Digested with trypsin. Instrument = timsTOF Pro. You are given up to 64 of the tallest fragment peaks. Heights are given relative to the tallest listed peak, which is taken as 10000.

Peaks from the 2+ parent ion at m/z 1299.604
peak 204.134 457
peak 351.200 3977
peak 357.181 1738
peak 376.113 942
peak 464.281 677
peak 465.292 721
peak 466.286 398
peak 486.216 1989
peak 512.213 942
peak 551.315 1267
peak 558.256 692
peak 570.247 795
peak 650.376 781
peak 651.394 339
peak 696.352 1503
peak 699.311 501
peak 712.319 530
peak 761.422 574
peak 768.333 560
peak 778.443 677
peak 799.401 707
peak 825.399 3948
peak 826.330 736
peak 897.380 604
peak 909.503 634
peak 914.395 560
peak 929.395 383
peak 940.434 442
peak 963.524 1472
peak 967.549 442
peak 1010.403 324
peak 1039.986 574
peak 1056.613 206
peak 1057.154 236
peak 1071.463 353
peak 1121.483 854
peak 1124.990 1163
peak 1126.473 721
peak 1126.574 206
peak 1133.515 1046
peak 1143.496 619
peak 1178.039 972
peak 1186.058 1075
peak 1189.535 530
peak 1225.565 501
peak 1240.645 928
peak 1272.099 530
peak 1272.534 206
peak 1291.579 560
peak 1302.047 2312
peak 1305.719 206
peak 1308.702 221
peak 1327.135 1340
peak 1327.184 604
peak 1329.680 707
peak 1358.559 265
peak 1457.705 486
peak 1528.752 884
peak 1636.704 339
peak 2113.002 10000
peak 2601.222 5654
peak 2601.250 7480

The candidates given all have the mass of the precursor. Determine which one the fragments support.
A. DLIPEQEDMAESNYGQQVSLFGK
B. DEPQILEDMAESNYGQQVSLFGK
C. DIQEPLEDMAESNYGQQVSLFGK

The answer is C.

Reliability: 99%
Annotation:
  204.13 y2
  351.20 y3
  357.18 b3
  464.28 y4
  486.22 b4
  551.32 y5
  650.38 y6
  696.35 b6
  761.42 y7-NH3
  778.44 y7
  825.40 b7
  940.43 b8
  963.52 y9
  1071.46 b9
  1126.57 y10
  1240.65 y11
  1358.56 b12
  2113.00 y19